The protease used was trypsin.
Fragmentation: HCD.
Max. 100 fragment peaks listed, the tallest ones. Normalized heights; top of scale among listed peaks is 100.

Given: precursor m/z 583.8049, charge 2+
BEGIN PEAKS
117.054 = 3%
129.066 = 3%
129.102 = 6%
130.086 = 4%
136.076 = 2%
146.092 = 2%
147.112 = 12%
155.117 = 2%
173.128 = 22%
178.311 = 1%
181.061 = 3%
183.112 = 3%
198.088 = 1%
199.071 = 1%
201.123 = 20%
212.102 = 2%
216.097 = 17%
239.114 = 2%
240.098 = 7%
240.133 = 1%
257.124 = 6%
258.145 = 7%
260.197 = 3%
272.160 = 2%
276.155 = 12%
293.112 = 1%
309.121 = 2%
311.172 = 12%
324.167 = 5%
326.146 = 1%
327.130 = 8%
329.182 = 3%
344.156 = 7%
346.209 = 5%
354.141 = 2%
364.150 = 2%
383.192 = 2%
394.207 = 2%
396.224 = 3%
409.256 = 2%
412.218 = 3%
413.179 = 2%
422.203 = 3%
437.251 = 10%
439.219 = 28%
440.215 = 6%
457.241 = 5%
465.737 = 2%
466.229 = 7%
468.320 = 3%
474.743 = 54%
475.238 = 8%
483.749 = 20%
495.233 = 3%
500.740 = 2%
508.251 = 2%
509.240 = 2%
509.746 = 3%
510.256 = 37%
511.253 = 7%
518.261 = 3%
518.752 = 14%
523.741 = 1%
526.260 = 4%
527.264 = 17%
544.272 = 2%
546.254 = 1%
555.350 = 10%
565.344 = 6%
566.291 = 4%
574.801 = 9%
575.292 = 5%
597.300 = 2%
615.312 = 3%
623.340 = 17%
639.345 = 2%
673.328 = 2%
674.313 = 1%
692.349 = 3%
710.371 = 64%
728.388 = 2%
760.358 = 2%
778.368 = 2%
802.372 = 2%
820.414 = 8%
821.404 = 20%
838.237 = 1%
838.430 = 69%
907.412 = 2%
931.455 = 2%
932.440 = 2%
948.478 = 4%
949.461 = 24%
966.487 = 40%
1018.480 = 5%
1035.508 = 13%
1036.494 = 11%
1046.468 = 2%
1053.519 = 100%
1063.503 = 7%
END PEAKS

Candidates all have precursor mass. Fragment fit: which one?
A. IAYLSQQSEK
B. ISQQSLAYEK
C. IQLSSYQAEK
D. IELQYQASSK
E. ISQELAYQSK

Candidate B: ISQQSLAYEK.

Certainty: near certain
Peak assignments:
y9	1053.519
y7	838.430
y6	710.371
y8-H2O(2+)	474.743
y8	966.487
y4	510.256
y3	439.219
y8-NH3	949.461
a2	173.128
y7-NH3	821.404
b2	201.123
y8(2+)	483.749
internal-SQ	216.097
y9(2+)	527.264
y5	623.340
y9-NH3(2+)	518.752
y9-H2O	1035.508
y2	276.155
b3-H2O	311.172
y1	147.112
y9-NH3	1036.494
prec-H2O(2+)	574.801
y7-H2O	820.414
y8-NH3(2+)	475.238
y2-H2O	258.145
internal-SQQ	344.156
internal-QQ	257.124
b4-NH3	440.215
y1-H2O	129.102
b4	457.241
prec-NH3(2+)	575.292
y8-H2O	948.478
b5-H2O	526.260
y1-NH3	130.086
y9-H2O(2+)	518.261
b3	329.182
b2-H2O	183.112
internal-SLA	272.160
b5	544.272
imm. Y	136.076
b6-H2O	639.345
b7	728.388
internal-AYE	364.150
internal-SQ-H2O	198.088
internal-YE	293.112
internal-SQQ-H2O	326.146